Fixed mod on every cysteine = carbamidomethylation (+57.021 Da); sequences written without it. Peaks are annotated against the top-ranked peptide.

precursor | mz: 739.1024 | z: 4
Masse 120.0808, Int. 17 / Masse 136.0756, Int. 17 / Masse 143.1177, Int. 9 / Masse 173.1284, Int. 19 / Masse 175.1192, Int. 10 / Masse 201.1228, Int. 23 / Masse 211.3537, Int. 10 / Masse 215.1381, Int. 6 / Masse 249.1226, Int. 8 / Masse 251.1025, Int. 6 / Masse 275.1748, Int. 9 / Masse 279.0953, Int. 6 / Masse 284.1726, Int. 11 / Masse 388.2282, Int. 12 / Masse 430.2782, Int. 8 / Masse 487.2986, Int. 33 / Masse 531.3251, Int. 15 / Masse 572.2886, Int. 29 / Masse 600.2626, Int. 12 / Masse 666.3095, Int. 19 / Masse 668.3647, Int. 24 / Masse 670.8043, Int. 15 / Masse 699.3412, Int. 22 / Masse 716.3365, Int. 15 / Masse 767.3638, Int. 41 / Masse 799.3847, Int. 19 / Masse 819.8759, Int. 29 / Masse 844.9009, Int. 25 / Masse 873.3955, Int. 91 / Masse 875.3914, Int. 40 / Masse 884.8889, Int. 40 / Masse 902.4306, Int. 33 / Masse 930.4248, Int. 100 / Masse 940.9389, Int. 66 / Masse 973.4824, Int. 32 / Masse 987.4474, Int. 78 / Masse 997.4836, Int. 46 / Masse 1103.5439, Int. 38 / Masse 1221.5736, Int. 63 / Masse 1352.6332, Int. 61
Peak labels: 284.1726 is y2 +HK, 668.3647 is y6, 997.4836 is y9 +DVD, 1221.5736 is y11 +SH, 1352.6332 is y12 +M, 819.8759 is y15(2+) +SQA, 940.9389 is y17(2+) +LE, 201.1228 is b2 +SL, 767.3638 is y14-18(2+), 875.3914 is y16-18(2+), 173.1284 is a2, 120.0808 is imm(F), 136.0756 is imm(Y)
Possible sequences:
1) SLMYGFFNLLESQAMSHDVDAEALHK - 0.90
Modifications: none
Formula: C131H197N33O41S2
Matched intensity: 39%
Cleavages seen: 8 of 25
Protein: Small ribosomal subunit protein uS9c (PPAR00522_LOCUS11682, A0A7S0V1V1)
Observed mass: 2952.380 Da
Residues whose order the peaks leave open: S1-L2, M3-L9, L10-E11, S12-A14, S16-H17, D18-D20, A21-L24, H25-K26

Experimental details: The sample was prepared from Polytomella sp. SAG 198.80. Digestion enzyme: trypsin. The instrument was Q Exactive HF.